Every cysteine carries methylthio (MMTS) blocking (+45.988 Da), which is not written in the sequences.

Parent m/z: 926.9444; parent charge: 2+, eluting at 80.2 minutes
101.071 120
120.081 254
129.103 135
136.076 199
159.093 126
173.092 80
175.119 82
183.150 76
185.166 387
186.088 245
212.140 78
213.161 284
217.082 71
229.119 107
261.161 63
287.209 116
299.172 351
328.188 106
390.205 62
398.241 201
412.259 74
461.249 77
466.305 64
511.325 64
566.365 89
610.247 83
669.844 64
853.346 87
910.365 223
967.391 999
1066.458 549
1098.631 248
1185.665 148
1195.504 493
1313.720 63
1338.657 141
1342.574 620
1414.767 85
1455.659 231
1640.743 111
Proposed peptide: VIGQLFEVGGGWCGQTR
Estimated probability: 99%
PTMs: only the fixed ones | Formula: C81H125N23O23S2 | Calculated monoisotopic mass: 1851.8760 Da | Explained intensity: 77% | Bond coverage: 11 of 16 | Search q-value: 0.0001 | Source protein: Peroxisomal hydratase-dehydrogenase-epimerase (FOX2, Q02207) | Location: 544-560 | Neutral mass: 1851.874 Da
Peaks accounted for: 101.071 is immonium Q | 120.081 is immonium F | 159.093 is immonium W | 175.119 is y1 | 185.166 is a2 | 186.088 is internal GQ | 213.161 is b2 | 229.119 is internal EV | 261.161 is internal LF | 299.172 is internal IGQ | 390.205 is internal LFE | 398.241 is b4 | 412.259 is internal IGQL | 461.249 is y4 | 511.325 is b5 | 610.247 is y5 | 853.346 is y7 | 910.365 is y8 | 967.391 is y9 | 1066.458 is y10 | 1195.504 is y11 | 1342.574 is y12 | 1455.659 is y13 | 1640.743 is y15

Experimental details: The sample comes from Saccharomyces cerevisiae. Conditions of this sample: material: mitochondria; method: Orbitrap Exploris 480, DDA positive mode. Enzymatic digestion was performed using trypsin.